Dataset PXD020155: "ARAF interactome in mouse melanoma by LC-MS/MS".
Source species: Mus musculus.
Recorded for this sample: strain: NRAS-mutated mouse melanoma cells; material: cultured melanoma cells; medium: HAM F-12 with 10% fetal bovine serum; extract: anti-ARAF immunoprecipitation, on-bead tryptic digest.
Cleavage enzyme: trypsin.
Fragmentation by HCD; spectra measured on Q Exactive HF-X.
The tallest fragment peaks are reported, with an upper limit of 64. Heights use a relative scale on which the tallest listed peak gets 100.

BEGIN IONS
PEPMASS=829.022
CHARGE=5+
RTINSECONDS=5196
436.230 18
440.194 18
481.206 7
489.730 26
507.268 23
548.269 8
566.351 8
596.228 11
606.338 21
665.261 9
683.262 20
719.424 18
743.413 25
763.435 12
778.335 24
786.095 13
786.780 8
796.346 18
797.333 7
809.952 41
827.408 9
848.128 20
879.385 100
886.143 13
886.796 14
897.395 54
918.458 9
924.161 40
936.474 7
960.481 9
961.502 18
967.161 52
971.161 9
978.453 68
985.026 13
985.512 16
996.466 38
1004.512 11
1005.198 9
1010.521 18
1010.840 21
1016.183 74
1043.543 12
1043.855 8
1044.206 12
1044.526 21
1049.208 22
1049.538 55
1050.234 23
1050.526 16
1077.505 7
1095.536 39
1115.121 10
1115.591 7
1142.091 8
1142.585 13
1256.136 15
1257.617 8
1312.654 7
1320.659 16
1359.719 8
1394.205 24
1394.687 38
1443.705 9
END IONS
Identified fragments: {"763.435": "y7", "566.351": "y10²⁺ +VRL", "809.952": "y14²⁺", "743.413": "y19³⁺", "786.095": "y20³⁺ +Q", "848.128": "y21³⁺ +W", "886.143": "y22³⁺ +N", "924.161": "y23³⁺ +N", "967.161": "y24³⁺ +E", "1016.183": "y25³⁺ +F", "1049.208": "y26³⁺ +V", "481.206": "b4", "596.228": "b5 +D", "683.262": "b6 +S", "796.346": "b7 +L", "897.395": "b8 +T", "996.466": "b9 +V", "1095.536": "b10 +V", "548.269": "b10²⁺", "665.261": "b6-H2O", "778.335": "b7-H2O", "879.385": "b8-H2O", "440.194": "b8-H2O²⁺", "978.453": "b9-H2O", "489.730": "b9-H2O²⁺", "1077.505": "b10-H2O", "1049.538": "y26³⁺ iso1"}
Putative IDs:
#1 DVHEDSLTVVFENNWQPERQVPFNEVRLPPPPDIK | 90%
Molecular formula: C187H282N50O57; Calculated mass: 4140.0705 Da; Matched intensity: 62%; Backbone bonds with an ion: 16 of 34; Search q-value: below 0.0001; Protein: RNA-binding protein FXR1 (Fxr1, Q61584); Protein's organism: Mus musculus; Order taken from the database: D1-E4, P17-V21, P22-E25, V26-L28, P29-K35